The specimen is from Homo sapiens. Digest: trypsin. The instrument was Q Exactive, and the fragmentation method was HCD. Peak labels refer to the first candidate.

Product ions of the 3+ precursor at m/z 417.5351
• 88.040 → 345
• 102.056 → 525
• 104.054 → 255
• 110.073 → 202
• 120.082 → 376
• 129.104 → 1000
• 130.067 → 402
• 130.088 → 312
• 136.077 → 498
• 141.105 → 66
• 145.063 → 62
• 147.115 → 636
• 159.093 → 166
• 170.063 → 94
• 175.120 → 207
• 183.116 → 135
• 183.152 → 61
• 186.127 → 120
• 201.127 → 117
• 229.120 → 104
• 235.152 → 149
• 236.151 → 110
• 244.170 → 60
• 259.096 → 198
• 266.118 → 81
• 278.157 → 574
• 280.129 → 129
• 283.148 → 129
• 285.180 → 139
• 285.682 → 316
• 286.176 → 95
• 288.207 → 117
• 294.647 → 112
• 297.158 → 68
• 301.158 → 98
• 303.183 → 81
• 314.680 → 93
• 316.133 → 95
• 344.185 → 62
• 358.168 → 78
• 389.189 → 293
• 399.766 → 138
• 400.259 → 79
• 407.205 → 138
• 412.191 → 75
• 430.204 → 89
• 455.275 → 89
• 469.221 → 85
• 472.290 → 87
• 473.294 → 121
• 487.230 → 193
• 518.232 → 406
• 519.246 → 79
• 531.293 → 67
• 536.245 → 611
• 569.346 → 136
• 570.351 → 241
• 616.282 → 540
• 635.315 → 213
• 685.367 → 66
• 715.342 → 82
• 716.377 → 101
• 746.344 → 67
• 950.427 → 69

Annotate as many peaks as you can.
147.115  y1 +K
278.157  y2 +M
407.205  y3 +E
536.245  y4 +E
635.315  y5 +V
950.427  y7 +WE
301.158  b3 +DGK
487.230  b4 +W
616.282  b5 +E
715.342  b6 +V
129.104  y1-H2O
130.088  y1-NH3
389.189  y3-H2O
518.232  y4-H2O
746.344  y6-H2O
283.148  b3-H2O
469.221  b4-H2O
88.040  a1
145.063  a2
358.168  internal-EVE
102.056  immonium E
104.054  immonium M
159.093  immonium W

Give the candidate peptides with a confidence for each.
DGKWEVEEMK
Probability: 0.99